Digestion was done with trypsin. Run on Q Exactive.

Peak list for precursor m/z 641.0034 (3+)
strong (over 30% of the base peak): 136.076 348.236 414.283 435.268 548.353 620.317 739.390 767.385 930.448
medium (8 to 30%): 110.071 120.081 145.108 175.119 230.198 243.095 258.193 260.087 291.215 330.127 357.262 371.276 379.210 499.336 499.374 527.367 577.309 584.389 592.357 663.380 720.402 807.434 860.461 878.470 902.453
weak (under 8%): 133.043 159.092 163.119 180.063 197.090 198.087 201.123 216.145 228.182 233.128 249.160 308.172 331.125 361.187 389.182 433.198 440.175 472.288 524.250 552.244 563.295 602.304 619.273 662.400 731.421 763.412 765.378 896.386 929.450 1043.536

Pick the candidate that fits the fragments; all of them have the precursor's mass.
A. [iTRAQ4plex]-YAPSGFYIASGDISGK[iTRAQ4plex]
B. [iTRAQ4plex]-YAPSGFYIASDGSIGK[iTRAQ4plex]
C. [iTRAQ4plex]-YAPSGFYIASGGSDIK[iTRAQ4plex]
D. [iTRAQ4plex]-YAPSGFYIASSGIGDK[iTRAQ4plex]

The answer is A. Series b and y, matched ions: 15 for A, 13 for B, 12 for C and 11 for D.

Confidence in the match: 99%
Explained peaks:
imm. F: 120.081
imm. Y: 136.076
tag ion: 145.108
IS internal: 201.123
SGD internal: 260.087
y1: 291.215
b1: 308.172
ASGD internal: 331.125
y2: 348.236
b2: 379.210
PSGF internal: 389.182
y3: 435.268
y4: 548.353
PSGFY internal: 552.244
b4: 563.295
b5-18: 602.304
b5: 620.317
y5: 663.380
y6: 720.402
a6: 739.390
b6: 767.385
y7: 807.434
y8-18: 860.461
y8: 878.470
a7: 902.453
b7: 930.448
b8: 1043.536